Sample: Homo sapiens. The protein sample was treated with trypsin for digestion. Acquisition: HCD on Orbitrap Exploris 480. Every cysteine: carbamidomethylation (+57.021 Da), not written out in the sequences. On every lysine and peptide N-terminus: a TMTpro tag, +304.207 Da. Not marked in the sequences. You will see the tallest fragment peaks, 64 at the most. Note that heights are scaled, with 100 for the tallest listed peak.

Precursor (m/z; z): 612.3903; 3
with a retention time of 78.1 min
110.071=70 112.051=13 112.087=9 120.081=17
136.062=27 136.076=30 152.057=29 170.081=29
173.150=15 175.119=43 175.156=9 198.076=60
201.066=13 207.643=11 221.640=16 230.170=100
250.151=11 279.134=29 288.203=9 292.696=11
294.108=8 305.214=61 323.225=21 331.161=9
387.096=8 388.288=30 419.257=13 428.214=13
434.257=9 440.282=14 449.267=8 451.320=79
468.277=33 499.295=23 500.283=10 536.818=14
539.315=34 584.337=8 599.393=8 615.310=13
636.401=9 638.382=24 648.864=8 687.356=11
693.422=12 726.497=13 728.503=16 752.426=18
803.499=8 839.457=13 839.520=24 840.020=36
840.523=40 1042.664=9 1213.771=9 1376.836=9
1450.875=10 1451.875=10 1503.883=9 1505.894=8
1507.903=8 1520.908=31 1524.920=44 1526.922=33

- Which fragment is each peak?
  immonium Y = 136.076, intact tag = 305.214, a1 = 440.282, y1 = 451.320, b1 = 468.277, b2 = 539.315, y5^2 = 599.393, b3 = 638.382, b4 = 752.426, b5 = 839.457

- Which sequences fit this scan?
  * YAVNSIKK (confidence 99%)

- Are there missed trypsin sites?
  Missed cleavages: 1; C-terminal to K7.

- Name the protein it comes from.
  Hepatocyte growth factor-regulated tyrosine kinase substrate (HGS, O14964), residues 44 to 51.